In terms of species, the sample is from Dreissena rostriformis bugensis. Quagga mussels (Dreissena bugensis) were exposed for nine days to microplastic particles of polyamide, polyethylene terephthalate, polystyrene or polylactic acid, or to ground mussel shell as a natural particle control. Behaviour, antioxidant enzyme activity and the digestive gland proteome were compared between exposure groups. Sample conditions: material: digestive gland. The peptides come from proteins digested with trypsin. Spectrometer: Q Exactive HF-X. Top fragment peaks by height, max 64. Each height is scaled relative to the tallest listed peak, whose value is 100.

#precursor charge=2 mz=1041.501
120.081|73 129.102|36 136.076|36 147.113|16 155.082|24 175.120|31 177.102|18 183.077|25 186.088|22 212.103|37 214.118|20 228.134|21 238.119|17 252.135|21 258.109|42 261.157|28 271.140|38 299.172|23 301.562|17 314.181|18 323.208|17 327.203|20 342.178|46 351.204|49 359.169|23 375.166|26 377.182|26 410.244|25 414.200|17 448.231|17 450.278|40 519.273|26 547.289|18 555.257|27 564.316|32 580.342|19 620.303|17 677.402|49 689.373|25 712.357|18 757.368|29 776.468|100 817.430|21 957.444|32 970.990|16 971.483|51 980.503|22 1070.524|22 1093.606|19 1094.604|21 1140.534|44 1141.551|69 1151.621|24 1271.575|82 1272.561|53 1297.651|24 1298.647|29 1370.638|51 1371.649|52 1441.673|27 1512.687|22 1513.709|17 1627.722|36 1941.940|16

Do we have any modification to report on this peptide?
Yes - carbamidomethylation on C11 and carbamidomethylation on C17.

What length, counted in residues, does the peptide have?
Number of residues: 19.

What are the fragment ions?
129.102 [a2]; 136.076 [imm. Y]; 175.120 [y1]; 258.109 [DAA internal]; 271.140 [b3]; 299.172 [NAL internal]; 314.181 [a4]; 342.178 [b4]; 414.200 [NALD internal]; 448.231 [y3]; 519.273 [y4]; 689.373 [y6]; 712.357 [b8]; 817.430 [y7]; 980.503 [y8]; 1140.534 [y9]; 1271.575 [y10]; 1370.638 [y11]; 1371.649 [y11 isotope]; 1441.673 [y12]; 1512.687 [y13]; 1627.722 [y14]

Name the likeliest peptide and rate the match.
1) GVNALDAAVMC[Carbamidomethyl]YQGLAC[Carbamidomethyl]LR - near certain, 99%

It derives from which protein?
Peptidase M20 dimerisation domain-containing protein (DPMN_120843, A0A9D4JNX8, Dreissena polymorpha), residues 260 to 278.

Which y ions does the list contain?
y1, y3, y4, y6, y7, y8, y9, y10, y11, y12, y13 and y14.

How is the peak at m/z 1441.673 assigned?
That's y12 at m/z 1441.673, in other words the last 12 residues (AVMCYQGLACLR), charge 1+.